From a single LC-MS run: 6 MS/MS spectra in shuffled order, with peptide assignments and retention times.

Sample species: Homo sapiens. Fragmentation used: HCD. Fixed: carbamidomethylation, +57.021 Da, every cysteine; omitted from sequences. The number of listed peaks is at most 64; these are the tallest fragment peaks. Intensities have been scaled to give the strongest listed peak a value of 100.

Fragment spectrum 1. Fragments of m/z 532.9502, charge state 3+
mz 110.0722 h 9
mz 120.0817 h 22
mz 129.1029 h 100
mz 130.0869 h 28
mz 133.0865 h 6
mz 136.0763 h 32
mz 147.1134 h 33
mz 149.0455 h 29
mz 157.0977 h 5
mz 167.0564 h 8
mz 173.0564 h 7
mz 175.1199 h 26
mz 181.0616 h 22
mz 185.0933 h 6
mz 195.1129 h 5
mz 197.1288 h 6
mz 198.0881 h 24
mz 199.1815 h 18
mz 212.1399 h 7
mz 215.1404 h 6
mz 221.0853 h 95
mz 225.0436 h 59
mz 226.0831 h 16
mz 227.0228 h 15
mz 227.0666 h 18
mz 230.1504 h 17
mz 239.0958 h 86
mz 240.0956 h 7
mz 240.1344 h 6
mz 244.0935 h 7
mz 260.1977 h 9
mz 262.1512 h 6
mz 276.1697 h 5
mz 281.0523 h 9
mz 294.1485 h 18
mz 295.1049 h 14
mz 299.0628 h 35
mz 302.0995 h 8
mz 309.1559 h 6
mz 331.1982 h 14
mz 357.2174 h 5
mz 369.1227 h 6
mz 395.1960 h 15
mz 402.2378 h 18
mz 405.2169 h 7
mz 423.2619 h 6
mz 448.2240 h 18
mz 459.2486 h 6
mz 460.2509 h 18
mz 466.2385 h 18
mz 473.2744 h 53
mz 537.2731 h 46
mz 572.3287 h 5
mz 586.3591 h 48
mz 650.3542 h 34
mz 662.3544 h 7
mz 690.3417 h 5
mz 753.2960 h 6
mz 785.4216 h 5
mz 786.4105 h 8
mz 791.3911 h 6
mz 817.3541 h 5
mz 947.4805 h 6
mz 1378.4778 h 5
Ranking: {"KEFKGDEILAATM[Oxidation]K": 0.99}
Peak labels: 120.0817 = Imm-F, 129.1029 = y1-18, 130.0869 = y1-17, 147.1134 = y1, 230.1504 = a2, 240.1344 = b2-18, 294.1485 = y2, 302.0995 = internal-GDE, 331.1982 = y3-64, 395.1960 = y3, 402.2378 = y4-64, 405.2169 = b3, 448.2240 = y4-18, 466.2385 = y4, 473.2744 = y5-64, 537.2731 = y5, 572.3287 = b5-18, 586.3591 = y6-64, 650.3542 = y6, 947.4805 = b8
Elution time: 34.1 minutes

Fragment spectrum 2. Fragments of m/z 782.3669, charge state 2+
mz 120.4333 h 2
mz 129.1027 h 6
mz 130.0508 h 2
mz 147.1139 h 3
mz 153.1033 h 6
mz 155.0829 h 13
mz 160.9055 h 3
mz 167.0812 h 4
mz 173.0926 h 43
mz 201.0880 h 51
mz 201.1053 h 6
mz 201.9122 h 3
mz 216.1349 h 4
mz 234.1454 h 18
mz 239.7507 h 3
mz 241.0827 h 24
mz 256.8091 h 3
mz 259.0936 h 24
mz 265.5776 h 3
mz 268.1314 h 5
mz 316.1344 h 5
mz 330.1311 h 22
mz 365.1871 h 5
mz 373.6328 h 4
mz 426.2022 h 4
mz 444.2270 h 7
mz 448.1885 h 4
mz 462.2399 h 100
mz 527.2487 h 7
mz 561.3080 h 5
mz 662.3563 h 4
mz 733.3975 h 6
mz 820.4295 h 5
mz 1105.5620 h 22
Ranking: {"AEEEPSTSATVPMSK": 0.99}
Peak labels: 129.1027 = y1-18, 147.1139 = y1, 173.0926 = a2, 201.0880 = b2, 216.1349 = y2-18, 234.1454 = y2, 241.0827 = internal-EE-18, 259.0936 = internal-EE, 316.1344 = internal-PMS, 330.1311 = b3, 365.1871 = y3, 444.2270 = y4-18, 462.2399 = y4, 561.3080 = y5, 662.3563 = y6, 733.3975 = y7, 820.4295 = y8, 1105.5620 = y11
Elution time: 30.0 minutes

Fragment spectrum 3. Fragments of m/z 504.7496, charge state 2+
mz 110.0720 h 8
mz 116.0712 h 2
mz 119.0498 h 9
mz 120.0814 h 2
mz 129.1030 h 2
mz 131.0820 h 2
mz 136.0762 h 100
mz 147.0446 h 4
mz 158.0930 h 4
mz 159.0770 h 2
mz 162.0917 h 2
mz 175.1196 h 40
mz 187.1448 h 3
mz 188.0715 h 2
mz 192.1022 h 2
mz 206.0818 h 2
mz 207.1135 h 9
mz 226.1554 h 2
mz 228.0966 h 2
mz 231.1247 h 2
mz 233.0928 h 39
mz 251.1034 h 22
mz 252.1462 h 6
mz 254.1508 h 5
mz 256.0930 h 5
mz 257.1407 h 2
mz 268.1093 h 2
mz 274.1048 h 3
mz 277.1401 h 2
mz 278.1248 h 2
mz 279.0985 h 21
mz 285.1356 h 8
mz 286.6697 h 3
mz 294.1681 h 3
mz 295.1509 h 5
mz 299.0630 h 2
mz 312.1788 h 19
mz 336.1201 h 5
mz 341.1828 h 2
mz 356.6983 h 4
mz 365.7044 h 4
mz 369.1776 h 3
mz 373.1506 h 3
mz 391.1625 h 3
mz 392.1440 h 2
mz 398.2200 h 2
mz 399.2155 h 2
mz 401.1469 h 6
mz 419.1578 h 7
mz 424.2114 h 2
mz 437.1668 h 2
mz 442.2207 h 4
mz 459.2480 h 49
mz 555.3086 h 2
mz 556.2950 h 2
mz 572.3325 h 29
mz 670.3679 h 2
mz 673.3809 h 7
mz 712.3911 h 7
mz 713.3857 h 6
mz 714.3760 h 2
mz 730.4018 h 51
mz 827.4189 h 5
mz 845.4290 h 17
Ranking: {"YDGTIFHR": 0.99}
Peak labels: 110.0720 = Imm-H, 120.0814 = Imm-F, 131.0820 = internal-GT-28, 136.0762 = Imm-Y, 158.0930 = y1-17, 159.0770 = internal-GT, 175.1196 = y1, 251.1034 = a2, 256.0930 = internal-DGT-18, 257.1407 = internal-FH-28, 274.1048 = internal-DGT, 279.0985 = b2, 285.1356 = internal-FH, 286.6697 = y4^2+, 294.1681 = y2-18, 295.1509 = y2-17, 312.1788 = y2, 336.1201 = b3, 356.6983 = y6-18^2+, 365.7044 = y6^2+, 398.2200 = internal-IFH, 419.1578 = b4-18, 437.1668 = b4, 442.2207 = y3-17, 459.2480 = y3, 555.3086 = y4-17, 572.3325 = y4, 673.3809 = y5, 712.3911 = y6-18, 730.4018 = y6, 827.4189 = y7-18, 845.4290 = y7
Elution time: 31.6 minutes

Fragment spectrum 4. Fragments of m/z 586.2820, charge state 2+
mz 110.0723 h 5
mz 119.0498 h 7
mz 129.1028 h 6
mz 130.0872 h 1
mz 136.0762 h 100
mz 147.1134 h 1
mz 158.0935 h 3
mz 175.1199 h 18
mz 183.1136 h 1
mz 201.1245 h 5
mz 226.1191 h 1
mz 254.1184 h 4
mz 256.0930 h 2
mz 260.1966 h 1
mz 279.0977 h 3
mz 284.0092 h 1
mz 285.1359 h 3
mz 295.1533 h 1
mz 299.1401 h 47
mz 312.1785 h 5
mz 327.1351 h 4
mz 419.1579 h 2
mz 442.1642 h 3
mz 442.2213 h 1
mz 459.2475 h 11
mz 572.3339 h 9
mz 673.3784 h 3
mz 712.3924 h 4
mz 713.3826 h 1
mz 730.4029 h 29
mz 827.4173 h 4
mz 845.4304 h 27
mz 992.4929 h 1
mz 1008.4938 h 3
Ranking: {"YYDGTIFHR": 0.99}
Peak labels: 110.0723 = Imm-H, 136.0762 = Imm-Y, 158.0935 = y1-17, 175.1199 = y1, 279.0977 = internal-YD, 285.1359 = internal-FH, 295.1533 = y2-17, 299.1401 = a2, 312.1785 = y2, 327.1351 = b2, 442.1642 = b3, 442.2213 = y3-17, 459.2475 = y3, 572.3339 = y4, 673.3784 = y5, 712.3924 = y6-18, 713.3826 = y6-17, 730.4029 = y6, 827.4173 = y7-18, 845.4304 = y7, 1008.4938 = y8
Elution time: 35.6 minutes

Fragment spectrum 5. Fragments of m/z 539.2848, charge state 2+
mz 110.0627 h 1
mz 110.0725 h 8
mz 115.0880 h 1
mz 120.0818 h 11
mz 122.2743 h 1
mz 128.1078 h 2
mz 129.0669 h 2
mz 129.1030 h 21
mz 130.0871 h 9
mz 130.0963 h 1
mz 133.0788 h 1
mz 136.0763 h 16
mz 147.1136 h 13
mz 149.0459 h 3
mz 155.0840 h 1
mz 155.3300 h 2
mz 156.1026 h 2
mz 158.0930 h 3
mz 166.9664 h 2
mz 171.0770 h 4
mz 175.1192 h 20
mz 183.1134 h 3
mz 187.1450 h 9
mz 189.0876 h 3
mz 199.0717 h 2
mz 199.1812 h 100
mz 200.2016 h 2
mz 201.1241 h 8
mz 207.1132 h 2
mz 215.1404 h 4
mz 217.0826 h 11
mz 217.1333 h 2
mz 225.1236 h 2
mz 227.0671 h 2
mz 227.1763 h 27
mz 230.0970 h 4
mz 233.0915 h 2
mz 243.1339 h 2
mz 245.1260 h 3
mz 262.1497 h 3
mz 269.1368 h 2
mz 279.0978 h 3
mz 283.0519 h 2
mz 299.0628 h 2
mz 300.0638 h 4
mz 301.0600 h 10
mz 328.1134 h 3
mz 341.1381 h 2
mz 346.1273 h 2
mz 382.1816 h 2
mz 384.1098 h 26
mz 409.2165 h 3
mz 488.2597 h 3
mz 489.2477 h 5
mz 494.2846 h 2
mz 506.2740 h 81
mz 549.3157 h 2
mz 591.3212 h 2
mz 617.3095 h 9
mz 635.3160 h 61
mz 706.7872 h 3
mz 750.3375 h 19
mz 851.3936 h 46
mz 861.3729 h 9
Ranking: {"LLTDEPFSR": 0.99}
Peak labels: 120.0818 = Imm-F, 158.0930 = y1-17, 175.1192 = y1, 187.1450 = internal-LT-28, 189.0876 = internal-TD-28, 199.0717 = internal-TD-18, 199.1812 = a2, 215.1404 = internal-LT, 217.0826 = internal-TD, 227.1763 = b2, 245.1260 = y2-17, 262.1497 = y2, 328.1134 = internal-TDE-18, 346.1273 = internal-TDE, 409.2165 = y3, 488.2597 = y4-18, 489.2477 = y4-17, 506.2740 = y4, 617.3095 = y5-18, 635.3160 = y5, 750.3375 = y6, 851.3936 = y7
Elution time: 38.2 minutes

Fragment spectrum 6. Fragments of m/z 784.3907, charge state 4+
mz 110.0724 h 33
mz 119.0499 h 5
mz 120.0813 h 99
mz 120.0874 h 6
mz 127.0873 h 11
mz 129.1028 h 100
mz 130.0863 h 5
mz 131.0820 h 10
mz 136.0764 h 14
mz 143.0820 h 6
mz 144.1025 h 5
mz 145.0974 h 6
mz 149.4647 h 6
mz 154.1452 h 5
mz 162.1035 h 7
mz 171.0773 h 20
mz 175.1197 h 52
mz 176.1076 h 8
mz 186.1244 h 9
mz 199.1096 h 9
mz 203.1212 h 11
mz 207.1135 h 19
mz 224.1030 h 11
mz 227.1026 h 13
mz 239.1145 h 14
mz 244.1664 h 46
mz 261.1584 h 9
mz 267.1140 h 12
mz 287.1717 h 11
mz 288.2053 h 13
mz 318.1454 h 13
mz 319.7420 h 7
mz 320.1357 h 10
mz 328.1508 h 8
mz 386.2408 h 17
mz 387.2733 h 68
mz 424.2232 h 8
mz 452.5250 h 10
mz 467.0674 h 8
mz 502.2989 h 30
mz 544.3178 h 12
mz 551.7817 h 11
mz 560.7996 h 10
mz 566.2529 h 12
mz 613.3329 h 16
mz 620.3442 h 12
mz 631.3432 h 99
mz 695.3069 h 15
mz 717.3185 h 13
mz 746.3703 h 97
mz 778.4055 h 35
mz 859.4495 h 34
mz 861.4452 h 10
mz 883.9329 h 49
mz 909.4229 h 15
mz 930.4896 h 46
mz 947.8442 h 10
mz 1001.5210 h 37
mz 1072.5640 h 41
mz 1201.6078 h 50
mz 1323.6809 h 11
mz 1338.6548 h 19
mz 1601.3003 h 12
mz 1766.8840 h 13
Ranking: {"TGKVSASFTSTAMVPETTHEAAAIDEDVLR": 0.99}
Peak labels: 110.0724 = Imm-H, 120.0813 = Imm-F, 131.0820 = a2, 143.0820 = internal-AA, 175.1197 = y1, 186.1244 = internal-GK, 199.1096 = internal-PE-28, 227.1026 = internal-PE, 239.1145 = internal-TH, 287.1717 = b3, 288.2053 = y2, 328.1508 = internal-PET, 386.2408 = b4, 387.2733 = y3, 502.2989 = y4, 544.3178 = b6, 613.3329 = b7-18, 631.3432 = b7, 746.3703 = y6, 778.4055 = b8, 859.4495 = y7, 861.4452 = b9-18, 883.9329 = y16^2+, 930.4896 = y8, 1001.5210 = y9, 1072.5640 = y10, 1201.6078 = y11, 1338.6548 = y12
Elution time: 45.9 minutes